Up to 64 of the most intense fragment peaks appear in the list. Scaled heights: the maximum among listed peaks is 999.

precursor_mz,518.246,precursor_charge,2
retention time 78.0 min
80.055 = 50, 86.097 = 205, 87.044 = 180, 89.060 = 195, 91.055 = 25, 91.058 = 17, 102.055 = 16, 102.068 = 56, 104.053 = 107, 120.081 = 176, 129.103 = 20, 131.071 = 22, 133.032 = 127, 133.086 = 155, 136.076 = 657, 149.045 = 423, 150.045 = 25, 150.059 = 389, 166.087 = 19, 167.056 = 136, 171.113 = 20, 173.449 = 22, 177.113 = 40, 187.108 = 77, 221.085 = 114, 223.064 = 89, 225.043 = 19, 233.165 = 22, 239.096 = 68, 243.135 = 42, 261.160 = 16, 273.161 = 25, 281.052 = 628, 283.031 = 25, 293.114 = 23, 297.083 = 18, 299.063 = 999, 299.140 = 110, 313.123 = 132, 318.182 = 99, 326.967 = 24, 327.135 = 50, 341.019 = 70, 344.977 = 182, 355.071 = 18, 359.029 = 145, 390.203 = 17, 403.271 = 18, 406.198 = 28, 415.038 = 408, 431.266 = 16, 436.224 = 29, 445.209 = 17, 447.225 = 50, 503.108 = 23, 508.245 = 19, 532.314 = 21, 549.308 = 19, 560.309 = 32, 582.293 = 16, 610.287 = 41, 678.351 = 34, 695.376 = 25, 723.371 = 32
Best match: LGFLEYYM
Match confidence: 0.75
Also possible: another sequence or form - 0.25
Neutral mass: 1034.477 Da
Ion assignments:
ion	m/z
immonium Y	136.076
y1+	150.059
immonium L/I	86.097
immonium F	120.081
y2+	313.123
immonium M	104.053
b3+	318.182
internal GFLE	447.225
b5+	560.309
b6+	723.371
internal LEY	406.198
a6+	695.376
a5+	532.314
b2+	171.113
a4+	403.271
internal FLE	390.203
b4+	431.266
immonium E	102.055

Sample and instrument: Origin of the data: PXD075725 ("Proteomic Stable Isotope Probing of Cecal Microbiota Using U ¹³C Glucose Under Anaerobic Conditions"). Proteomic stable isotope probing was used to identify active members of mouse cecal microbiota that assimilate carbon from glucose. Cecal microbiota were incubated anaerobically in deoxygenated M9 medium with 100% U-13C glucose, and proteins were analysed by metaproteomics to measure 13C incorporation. Experimental condition: organism: mouse cecal microbiota; treatment: 100% U-13C glucose labelling; medium: deoxygenated M9 medium with 0.3 g/L sodium thioglycolate; setting: anaerobic incubation. Enzyme used for proteolysis: trypsin. MS instrument: Orbitrap Fusion Lumos | fragmentation: HCD.